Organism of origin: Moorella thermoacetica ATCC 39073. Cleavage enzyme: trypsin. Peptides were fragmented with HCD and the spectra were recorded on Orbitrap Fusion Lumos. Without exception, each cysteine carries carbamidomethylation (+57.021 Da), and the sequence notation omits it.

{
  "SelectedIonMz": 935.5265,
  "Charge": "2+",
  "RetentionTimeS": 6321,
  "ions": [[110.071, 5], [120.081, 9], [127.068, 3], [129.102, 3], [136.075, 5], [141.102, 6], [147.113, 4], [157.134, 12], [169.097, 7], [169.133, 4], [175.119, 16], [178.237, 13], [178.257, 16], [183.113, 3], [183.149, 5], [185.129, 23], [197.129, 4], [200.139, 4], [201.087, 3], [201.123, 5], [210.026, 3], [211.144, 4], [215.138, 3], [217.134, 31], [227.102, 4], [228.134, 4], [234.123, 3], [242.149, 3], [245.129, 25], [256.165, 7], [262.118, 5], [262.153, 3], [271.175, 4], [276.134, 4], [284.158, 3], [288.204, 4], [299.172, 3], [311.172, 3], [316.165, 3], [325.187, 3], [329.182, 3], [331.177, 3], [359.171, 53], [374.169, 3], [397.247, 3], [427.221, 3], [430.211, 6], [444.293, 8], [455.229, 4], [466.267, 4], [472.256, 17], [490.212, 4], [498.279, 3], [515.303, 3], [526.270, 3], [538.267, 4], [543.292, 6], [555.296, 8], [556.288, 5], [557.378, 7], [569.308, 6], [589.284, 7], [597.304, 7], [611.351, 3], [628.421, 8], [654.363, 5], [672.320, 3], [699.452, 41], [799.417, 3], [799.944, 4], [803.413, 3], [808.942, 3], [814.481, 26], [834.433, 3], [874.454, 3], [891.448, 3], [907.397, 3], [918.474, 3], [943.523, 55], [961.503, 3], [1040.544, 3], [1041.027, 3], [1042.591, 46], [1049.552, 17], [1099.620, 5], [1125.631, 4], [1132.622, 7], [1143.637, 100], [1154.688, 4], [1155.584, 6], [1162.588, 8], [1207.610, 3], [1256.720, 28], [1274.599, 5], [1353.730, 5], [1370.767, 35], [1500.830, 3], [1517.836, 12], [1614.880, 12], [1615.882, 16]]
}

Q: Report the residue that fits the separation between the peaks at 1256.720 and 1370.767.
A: Here the gap is 114.047, a match for asparagine (N) with its residue mass of 114.043.

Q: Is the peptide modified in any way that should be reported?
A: No modifications to list.

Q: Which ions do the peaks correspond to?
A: 175.119 y1 +R; 288.204 y2 +I; 444.293 y4 +GV; 557.378 y5 +L; 628.421 y6 +A; 699.452 y7 +A; 814.481 y8 +D; 943.523 y9 +E; 1042.591 y10 +V; 1143.637 y11 +T; 1256.720 y12 +L; 1370.767 y13 +N; 1517.836 y14 +F; 1614.880 y15 +P; 185.129 b2 +IA; 256.165 b3 +A; 271.175 y2-NH3; 1125.631 y11-H2O; 1353.730 y13-NH3; 597.304 b6-NH3; 157.134 a2; 141.102 int(AP-CO); 169.097 int(AP); 183.113 int(TV-H2O); 197.129 int(LT-H2O); 200.139 int(NL-CO); 201.123 int(TV); 215.138 int(LT); 217.134 int(PF-CO); 228.134 int(NL); 234.123 int(FN-CO); 242.149 int(ALG); 245.129 int(PF); 262.118 int(FN); 311.172 int(NLT-H2O); 316.165 int(APF); 329.182 int(NLT); 359.171 int(PFN); 430.211 int(APFN); 472.256 int(PFNL); 120.081 imm. F; 1615.882 y15 iso1

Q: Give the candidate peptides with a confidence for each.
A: IAAPFNLTVEDAALGVIR
P(correct): 0.99